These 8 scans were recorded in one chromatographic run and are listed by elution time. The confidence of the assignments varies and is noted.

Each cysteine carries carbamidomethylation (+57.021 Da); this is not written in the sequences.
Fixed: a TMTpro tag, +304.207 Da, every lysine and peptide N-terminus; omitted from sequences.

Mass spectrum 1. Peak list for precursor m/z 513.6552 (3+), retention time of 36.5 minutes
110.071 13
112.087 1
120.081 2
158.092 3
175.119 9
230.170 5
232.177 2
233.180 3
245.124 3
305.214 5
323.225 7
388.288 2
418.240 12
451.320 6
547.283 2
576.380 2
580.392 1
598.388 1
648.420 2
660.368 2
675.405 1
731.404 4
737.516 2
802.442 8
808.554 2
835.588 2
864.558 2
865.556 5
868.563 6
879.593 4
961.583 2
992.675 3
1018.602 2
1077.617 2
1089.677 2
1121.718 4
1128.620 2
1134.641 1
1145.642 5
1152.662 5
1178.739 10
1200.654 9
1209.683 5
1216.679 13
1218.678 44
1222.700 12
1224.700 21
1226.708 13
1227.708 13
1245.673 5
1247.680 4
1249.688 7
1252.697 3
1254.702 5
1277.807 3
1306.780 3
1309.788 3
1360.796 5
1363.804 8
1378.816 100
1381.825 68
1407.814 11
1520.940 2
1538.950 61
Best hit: KAALEGVSR
How sure: 90%
Runners-up: nothing close
Protein match: E3 ubiquitin-protein ligase TRIM32 (Trim32, Q66H79); Location: 168-176
Matched peaks:
110.071 13 none
112.087 1 R-NH3 immonium
120.081 2 none
158.092 3 y1-NH3
175.119 9 y1
230.170 5 none
232.177 2 none
233.180 3 none
245.124 3 y2-NH3
305.214 5 tag ion
323.225 7 none
388.288 2 none
418.240 12 y4
451.320 6 none
547.283 2 y5
576.380 2 none
580.392 1 none
598.388 1 none
648.420 2 none
660.368 2 y6
675.405 1 none
731.404 4 y7
737.516 2 b1
802.442 8 y8
808.554 2 b2
835.588 2 none
864.558 2 none
865.556 5 none
868.563 6 none
879.593 4 b3
961.583 2 none
992.675 3 b4
1018.602 2 none
1077.617 2 none
1089.677 2 none
1121.718 4 b5
1128.620 2 none
1134.641 1 none
1145.642 5 none
1152.662 5 none
1178.739 10 b6
1200.654 9 none
1209.683 5 none
1216.679 13 none
1218.678 44 none
1222.700 12 none
1224.700 21 none
1226.708 13 none
1227.708 13 none
1245.673 5 none
1247.680 4 none
1249.688 7 none
1252.697 3 none
1254.702 5 none
1277.807 3 b7
1306.780 3 none
1309.788 3 none
1360.796 5 none
1363.804 8 none
1378.816 100 none
1381.825 68 none
1407.814 11 none
1520.940 2 none
1538.950 61 precursor

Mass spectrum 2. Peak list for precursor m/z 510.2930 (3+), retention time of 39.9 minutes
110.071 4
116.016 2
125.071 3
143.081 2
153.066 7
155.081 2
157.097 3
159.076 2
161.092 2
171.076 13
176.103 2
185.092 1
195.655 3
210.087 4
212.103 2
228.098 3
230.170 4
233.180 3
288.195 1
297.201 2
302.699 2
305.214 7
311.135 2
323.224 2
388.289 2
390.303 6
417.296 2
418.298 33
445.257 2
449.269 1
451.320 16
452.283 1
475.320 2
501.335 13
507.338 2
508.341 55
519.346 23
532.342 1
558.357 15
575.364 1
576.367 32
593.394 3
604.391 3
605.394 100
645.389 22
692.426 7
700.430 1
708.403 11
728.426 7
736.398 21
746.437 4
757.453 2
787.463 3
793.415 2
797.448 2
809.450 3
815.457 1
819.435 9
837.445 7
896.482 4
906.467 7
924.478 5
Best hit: ITGCTSPGK
How sure: 99%
Runners-up: nothing close
Protein match: T-complex protein 1 subunit delta (Cct4, Q7TPB1); Location: 376-384
Matched peaks:
110.071 4 none
116.016 2 none
125.071 3 none
143.081 2 none
153.066 7 none
155.081 2 internal-PG
157.097 3 internal-SP-CO
159.076 2 internal-TG
161.092 2 none
171.076 13 none
176.103 2 none
185.092 1 internal-SP
195.655 3 none
210.087 4 none
212.103 2 none
228.098 3 none
230.170 4 none
233.180 3 none
288.195 1 none
297.201 2 none
302.699 2 none
305.214 7 tag ion
311.135 2 none
323.224 2 none
388.289 2 none
390.303 6 a1
417.296 2 none
418.298 33 b1
445.257 2 none
449.269 1 none
451.320 16 y1
452.283 1 none
475.320 2 none
501.335 13 b2-H2O
507.338 2 none
508.341 55 y2
519.346 23 b2
532.342 1 none
558.357 15 b3-H2O
575.364 1 none
576.367 32 b3
593.394 3 none
604.391 3 none
605.394 100 y3
645.389 22 none
692.426 7 y4
700.430 1 none
708.403 11 a4
728.426 7 none
736.398 21 b4
746.437 4 none
757.453 2 none
787.463 3 none
793.415 2 none
797.448 2 none
809.450 3 a5
815.457 1 none
819.435 9 b5-H2O
837.445 7 b5
896.482 4 a6
906.467 7 b6-H2O
924.478 5 b6

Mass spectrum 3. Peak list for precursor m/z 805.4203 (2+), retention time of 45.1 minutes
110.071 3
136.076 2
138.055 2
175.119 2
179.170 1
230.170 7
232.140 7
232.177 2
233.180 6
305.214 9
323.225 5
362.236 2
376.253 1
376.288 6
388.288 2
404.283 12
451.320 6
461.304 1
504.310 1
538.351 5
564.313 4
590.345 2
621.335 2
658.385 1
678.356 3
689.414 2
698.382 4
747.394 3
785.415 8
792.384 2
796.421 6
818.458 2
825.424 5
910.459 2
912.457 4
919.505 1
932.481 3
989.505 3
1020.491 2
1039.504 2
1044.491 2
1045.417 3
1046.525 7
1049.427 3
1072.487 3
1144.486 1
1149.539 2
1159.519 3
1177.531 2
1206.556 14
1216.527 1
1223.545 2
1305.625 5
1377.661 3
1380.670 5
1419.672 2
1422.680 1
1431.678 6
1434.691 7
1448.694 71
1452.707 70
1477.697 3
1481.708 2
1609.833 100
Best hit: VCGGFSCSK
How sure: 99%
Runners-up: nothing close
Protein match: Tetraspanin-13 (Tspan13, Q5FVL6); Location: 2-10
Matched peaks:
110.071 3 none
136.076 2 none
138.055 2 none
175.119 2 none
179.170 1 none
230.170 7 none
232.140 7 none
232.177 2 none
233.180 6 none
305.214 9 tag ion
323.225 5 none
362.236 2 none
376.253 1 none
376.288 6 a1
388.288 2 none
404.283 12 b1
451.320 6 y1
461.304 1 none
504.310 1 none
538.351 5 y2
564.313 4 b2
590.345 2 none
621.335 2 b3
658.385 1 none
678.356 3 b4
689.414 2 none
698.382 4 y3
747.394 3 none
785.415 8 y4
792.384 2 none
796.421 6 precursor-H2O^2
818.458 2 none
825.424 5 b5
910.459 2 none
912.457 4 b6
919.505 1 none
932.481 3 y5
989.505 3 y6
1020.491 2 none
1039.504 2 none
1044.491 2 a7
1045.417 3 none
1046.525 7 y7
1049.427 3 none
1072.487 3 b7
1144.486 1 none
1149.539 2 none
1159.519 3 b8
1177.531 2 none
1206.556 14 y8
1216.527 1 none
1223.545 2 none
1305.625 5 none
1377.661 3 none
1380.670 5 none
1419.672 2 none
1422.680 1 none
1431.678 6 none
1434.691 7 none
1448.694 71 none
1452.707 70 none
1477.697 3 none
1481.708 2 none
1609.833 100 precursor

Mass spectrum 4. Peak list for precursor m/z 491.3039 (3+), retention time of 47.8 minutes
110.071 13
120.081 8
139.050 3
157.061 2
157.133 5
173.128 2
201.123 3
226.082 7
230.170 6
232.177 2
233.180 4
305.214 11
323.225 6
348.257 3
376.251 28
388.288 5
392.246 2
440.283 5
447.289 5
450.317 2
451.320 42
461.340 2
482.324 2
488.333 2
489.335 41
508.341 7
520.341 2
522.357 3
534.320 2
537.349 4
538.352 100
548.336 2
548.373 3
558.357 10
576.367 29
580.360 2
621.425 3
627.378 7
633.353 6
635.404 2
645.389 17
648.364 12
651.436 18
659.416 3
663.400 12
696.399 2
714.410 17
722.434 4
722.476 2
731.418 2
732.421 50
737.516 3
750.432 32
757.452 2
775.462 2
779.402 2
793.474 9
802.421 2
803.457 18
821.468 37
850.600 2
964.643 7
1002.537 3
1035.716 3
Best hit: AISSSAISK
How sure: 99%
Runners-up: nothing close
Matched peaks:
110.071 13 none
120.081 8 none
139.050 3 none
157.061 2 none
157.133 5 none
173.128 2 internal-IS-CO
201.123 3 internal-IS
226.082 7 none
230.170 6 none
232.177 2 none
233.180 4 none
305.214 11 tag ion
323.225 6 none
348.257 3 a1
376.251 28 b1
388.288 5 none
392.246 2 none
440.283 5 none
447.289 5 none
450.317 2 none
451.320 42 y1
461.340 2 a2
482.324 2 none
488.333 2 none
489.335 41 b2
508.341 7 none
520.341 2 y2-H2O
522.357 3 none
534.320 2 none
537.349 4 none
538.352 100 y2
548.336 2 none
548.373 3 a3
558.357 10 b3-H2O
576.367 29 b3
580.360 2 none
621.425 3 none
627.378 7 none
633.353 6 none
635.404 2 a4
645.389 17 b4-H2O
648.364 12 none
651.436 18 y3
659.416 3 none
663.400 12 b4
696.399 2 none
714.410 17 none
722.434 4 a5
722.476 2 y4
731.418 2 none
732.421 50 b5-H2O
737.516 3 none
750.432 32 b5
757.452 2 none
775.462 2 none
779.402 2 none
793.474 9 a6
802.421 2 none
803.457 18 b6-H2O
821.468 37 b6
850.600 2 none
964.643 7 none
1002.537 3 none
1035.716 3 none

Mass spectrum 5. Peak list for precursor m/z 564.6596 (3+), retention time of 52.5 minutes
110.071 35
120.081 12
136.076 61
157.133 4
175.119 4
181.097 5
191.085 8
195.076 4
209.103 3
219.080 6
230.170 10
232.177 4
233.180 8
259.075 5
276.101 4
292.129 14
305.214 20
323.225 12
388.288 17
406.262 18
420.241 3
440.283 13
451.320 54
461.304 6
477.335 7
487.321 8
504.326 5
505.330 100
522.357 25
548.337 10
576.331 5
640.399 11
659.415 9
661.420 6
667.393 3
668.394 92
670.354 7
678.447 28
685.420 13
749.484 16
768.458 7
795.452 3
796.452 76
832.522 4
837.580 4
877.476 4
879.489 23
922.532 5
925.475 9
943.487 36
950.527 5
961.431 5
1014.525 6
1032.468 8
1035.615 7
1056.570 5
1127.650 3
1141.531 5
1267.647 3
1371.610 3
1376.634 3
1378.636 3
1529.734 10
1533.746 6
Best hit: TVYQM[Oxidation]ALNK
How sure: 99%
Runners-up: nothing close
Protein match: SH3 and multiple ankyrin repeat domains protein 1 (Shank1, Q9WV48); Location: 821-829
Matched peaks:
110.071 35 none
120.081 12 none
136.076 61 Y immonium
157.133 4 none
175.119 4 none
181.097 5 none
191.085 8 internal-M[Oxidation]A-CO
195.076 4 none
209.103 3 none
219.080 6 internal-M[Oxidation]A
230.170 10 none
232.177 4 none
233.180 8 none
259.075 5 none
276.101 4 internal-QM[Oxidation]
292.129 14 internal-YQ
305.214 20 tag ion
323.225 12 none
388.288 17 none
406.262 18 b1
420.241 3 none
440.283 13 none
451.320 54 y1
461.304 6 none
477.335 7 a2
487.321 8 b2-H2O
504.326 5 none
505.330 100 b2
522.357 25 none
548.337 10 y2-NH3
576.331 5 none
640.399 11 a3
659.415 9 none
661.420 6 y3-NH3
667.393 3 none
668.394 92 b3
670.354 7 none
678.447 28 y3
685.420 13 none
749.484 16 y4
768.458 7 a4
795.452 3 none
796.452 76 b4
832.522 4 y5-CH4SO
837.580 4 none
877.476 4 none
879.489 23 y5-NH3
922.532 5 none
925.475 9 b5-H2O
943.487 36 b5
950.527 5 b6-CH4SO
961.431 5 none
1014.525 6 b6
1032.468 8 none
1035.615 7 none
1056.570 5 none
1127.650 3 none
1141.531 5 none
1267.647 3 none
1371.610 3 none
1376.634 3 none
1378.636 3 none
1529.734 10 none
1533.746 6 none

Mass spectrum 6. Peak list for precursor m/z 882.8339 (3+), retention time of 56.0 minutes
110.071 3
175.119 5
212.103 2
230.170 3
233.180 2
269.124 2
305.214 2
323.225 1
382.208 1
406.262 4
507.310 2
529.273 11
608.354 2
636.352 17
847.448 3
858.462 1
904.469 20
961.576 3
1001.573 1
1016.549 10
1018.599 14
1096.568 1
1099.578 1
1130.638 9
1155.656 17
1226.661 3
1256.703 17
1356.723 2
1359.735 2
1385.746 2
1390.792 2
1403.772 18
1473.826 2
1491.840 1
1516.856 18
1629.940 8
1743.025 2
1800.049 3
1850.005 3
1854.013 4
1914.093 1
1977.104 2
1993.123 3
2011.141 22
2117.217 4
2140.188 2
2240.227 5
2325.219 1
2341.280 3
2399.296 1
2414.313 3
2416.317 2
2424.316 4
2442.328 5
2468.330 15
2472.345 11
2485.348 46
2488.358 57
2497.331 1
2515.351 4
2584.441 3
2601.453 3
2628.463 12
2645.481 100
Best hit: TTEPNGLILFTHGKPQER
How sure: 99%
Runners-up: nothing close
Matched peaks:
110.071 3 H immonium
175.119 5 y1
212.103 2 internal-PN
230.170 3 none
233.180 2 none
269.124 2 internal-PNG
305.214 2 tag ion
323.225 1 none
382.208 1 internal-PNGL
406.262 4 b1
507.310 2 b2
529.273 11 y4
608.354 2 a3
636.352 17 b3
847.448 3 b5
858.462 1 none
904.469 20 b6
961.576 3 y5
1001.573 1 y6-NH3
1016.549 10 none
1018.599 14 y6
1096.568 1 none
1099.578 1 none
1130.638 9 b8
1155.656 17 y7
1226.661 3 none
1256.703 17 y8
1356.723 2 none
1359.735 2 none
1385.746 2 none
1390.792 2 b10
1403.772 18 y9
1473.826 2 b11-H2O
1491.840 1 b11
1516.856 18 y10
1629.940 8 y11
1743.025 2 y12
1800.049 3 y13
1850.005 3 none
1854.013 4 none
1914.093 1 y14
1977.104 2 none
1993.123 3 y15-H2O
2011.141 22 y15
2117.217 4 none
2140.188 2 y16
2240.227 5 none
2325.219 1 none
2341.280 3 none
2399.296 1 none
2414.313 3 none
2416.317 2 none
2424.316 4 none
2442.328 5 none
2468.330 15 none
2472.345 11 none
2485.348 46 none
2488.358 57 none
2497.331 1 none
2515.351 4 none
2584.441 3 none
2601.453 3 none
2628.463 12 none
2645.481 100 none

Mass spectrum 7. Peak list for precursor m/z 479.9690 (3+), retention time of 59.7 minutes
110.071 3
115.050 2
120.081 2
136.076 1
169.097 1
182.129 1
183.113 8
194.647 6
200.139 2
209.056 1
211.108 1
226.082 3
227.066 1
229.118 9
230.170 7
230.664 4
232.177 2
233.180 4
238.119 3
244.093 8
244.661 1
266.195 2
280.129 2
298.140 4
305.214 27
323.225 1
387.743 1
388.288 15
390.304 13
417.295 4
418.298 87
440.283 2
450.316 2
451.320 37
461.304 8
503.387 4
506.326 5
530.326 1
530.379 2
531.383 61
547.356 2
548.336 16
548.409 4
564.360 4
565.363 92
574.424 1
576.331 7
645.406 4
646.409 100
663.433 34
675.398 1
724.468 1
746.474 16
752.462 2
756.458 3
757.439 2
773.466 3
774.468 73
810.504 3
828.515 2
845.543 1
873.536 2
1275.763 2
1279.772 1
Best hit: LLDQVNK
How sure: 99%
Runners-up: nothing close
Protein match: Glypican 5 (Gpc5, A0ABK0LRH5); Location: 410-416
Matched peaks:
110.071 3 none
115.050 2 none
120.081 2 none
136.076 1 none
169.097 1 none
182.129 1 none
183.113 8 none
194.647 6 none
200.139 2 none
209.056 1 none
211.108 1 none
226.082 3 none
227.066 1 none
229.118 9 internal-LD
230.170 7 none
230.664 4 none
232.177 2 none
233.180 4 none
238.119 3 none
244.093 8 internal-DQ
244.661 1 none
266.195 2 none
280.129 2 none
298.140 4 none
305.214 27 tag ion
323.225 1 none
387.743 1 none
388.288 15 none
390.304 13 a1
417.295 4 none
418.298 87 b1
440.283 2 none
450.316 2 none
451.320 37 y1
461.304 8 none
503.387 4 a2
506.326 5 none
530.326 1 none
530.379 2 none
531.383 61 b2
547.356 2 y2-H2O
548.336 16 y2-NH3
548.409 4 none
564.360 4 none
565.363 92 y2
574.424 1 none
576.331 7 none
645.406 4 none
646.409 100 b3
663.433 34 none
675.398 1 none
724.468 1 none
746.474 16 a4
752.462 2 none
756.458 3 b4-H2O
757.439 2 b4-NH3
773.466 3 none
774.468 73 b4
810.504 3 none
828.515 2 none
845.543 1 a5
873.536 2 b5
1275.763 2 none
1279.772 1 none

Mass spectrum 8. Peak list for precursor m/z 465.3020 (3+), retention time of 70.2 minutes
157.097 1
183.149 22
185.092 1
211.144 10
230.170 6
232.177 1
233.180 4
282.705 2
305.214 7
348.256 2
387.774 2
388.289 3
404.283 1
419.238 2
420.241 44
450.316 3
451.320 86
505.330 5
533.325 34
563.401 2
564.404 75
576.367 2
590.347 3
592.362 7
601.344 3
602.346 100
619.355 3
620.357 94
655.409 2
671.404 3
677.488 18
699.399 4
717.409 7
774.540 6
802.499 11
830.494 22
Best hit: DISPLLK
How sure: 25%
Runners-up: DLSPLLK - 25%; DISPILK - 25%; DLSPLIK - 25%
Matched peaks, assuming the first:
157.097 1 internal-SP-CO
183.149 22 internal-PL-CO
185.092 1 internal-SP
211.144 10 internal-PL
230.170 6 none
232.177 1 none
233.180 4 none
282.705 2 y2^2
305.214 7 tag ion
348.256 2 none
387.774 2 y4^2
388.289 3 none
404.283 1 none
419.238 2 none
420.241 44 b1
450.316 3 none
451.320 86 y1
505.330 5 a2
533.325 34 b2
563.401 2 none
564.404 75 y2
576.367 2 none
590.347 3 none
592.362 7 a3
601.344 3 none
602.346 100 b3-H2O
619.355 3 none
620.357 94 b3
655.409 2 none
671.404 3 none
677.488 18 y3
699.399 4 b4-H2O
717.409 7 b4
774.540 6 y4
802.499 11 a5
830.494 22 b5

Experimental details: The sample material stems from Rattus norvegicus. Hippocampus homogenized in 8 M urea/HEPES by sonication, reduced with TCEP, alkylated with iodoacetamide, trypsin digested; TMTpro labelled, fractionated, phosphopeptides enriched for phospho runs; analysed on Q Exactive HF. Recorded for this sample: material: hippocampus; time: aged (70 weeks old at start); tmt mix: ethanol gavage and water gavage rats; fraction: 11. Enzyme: trypsin. The mass spectrometer used for acquisition was Q Exactive HF.